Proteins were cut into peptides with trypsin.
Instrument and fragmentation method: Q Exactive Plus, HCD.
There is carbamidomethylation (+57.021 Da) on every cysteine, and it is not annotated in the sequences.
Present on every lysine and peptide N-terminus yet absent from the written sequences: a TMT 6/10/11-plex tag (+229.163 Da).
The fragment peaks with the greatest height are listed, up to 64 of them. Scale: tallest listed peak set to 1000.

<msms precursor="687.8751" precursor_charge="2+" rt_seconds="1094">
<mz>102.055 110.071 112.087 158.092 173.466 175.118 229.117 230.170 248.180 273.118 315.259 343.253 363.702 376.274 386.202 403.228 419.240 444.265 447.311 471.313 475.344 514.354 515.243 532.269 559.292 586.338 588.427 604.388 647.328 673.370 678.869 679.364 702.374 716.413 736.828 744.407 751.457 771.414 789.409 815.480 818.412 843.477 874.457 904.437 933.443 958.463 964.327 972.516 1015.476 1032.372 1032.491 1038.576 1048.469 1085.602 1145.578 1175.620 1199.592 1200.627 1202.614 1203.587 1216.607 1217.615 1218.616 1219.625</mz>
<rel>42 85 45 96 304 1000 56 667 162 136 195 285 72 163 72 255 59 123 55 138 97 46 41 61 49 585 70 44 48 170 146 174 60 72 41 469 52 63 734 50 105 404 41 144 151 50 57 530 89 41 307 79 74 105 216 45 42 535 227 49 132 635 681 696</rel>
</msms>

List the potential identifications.
LQDSAVELDR
Confidence in the match: 0.99

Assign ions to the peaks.
102.055 is E immonium; 112.087 is R-NH3 immonium; 158.092 is y1-NH3; 175.118 is y1; 229.117 is VE internal; 230.170 is intact tag; 273.118 is y2-NH3; 315.259 is a1; 343.253 is b1; 386.202 is y3-NH3; 403.228 is y3; 471.313 is b2; 515.243 is y4-NH3; 532.269 is y4; 586.338 is b3; 673.370 is b4; 678.869 is prec-H2O²⁺; 679.364 is prec-NH3²⁺; 702.374 is y6; 716.413 is a5; 744.407 is b5; 789.409 is y7; 815.480 is a6; 843.477 is b6; 904.437 is y8; 972.516 is b7; 1032.491 is y9; 1085.602 is b8; 1200.627 is b9

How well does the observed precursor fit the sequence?
The m/z should be 687.8750 in theory, so the error is +0.2 ppm.

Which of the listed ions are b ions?
b1, b2, b3, b4, b5, b6, b7, b8 and b9.

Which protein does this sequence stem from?
Uncharacterized protein (CTHT_0052600, G0SDQ3, Chaetomium thermophilum), residues 455 to 464.